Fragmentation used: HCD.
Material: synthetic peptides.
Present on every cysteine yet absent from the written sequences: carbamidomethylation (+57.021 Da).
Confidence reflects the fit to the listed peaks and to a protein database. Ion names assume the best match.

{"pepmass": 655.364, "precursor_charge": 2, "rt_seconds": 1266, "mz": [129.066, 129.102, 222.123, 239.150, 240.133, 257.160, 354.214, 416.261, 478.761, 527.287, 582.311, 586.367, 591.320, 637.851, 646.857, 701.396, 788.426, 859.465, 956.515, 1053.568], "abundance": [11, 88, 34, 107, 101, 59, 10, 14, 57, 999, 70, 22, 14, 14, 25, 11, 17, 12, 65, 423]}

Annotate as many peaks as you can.
y4 (416.261), y6 (586.367), y7 (701.396), y8 (788.426), y9 (859.465), y10 (956.515), y10++ (478.761), y11 (1053.568), y11++ (527.287), y12++ (591.320), b2 (257.160), b3 (354.214), y12-H2O++ (582.311), b2-H2O (239.150), b2-NH3 (240.133), prec-NH3++ (646.857)

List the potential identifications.
KQPPASDAVALGR [99%]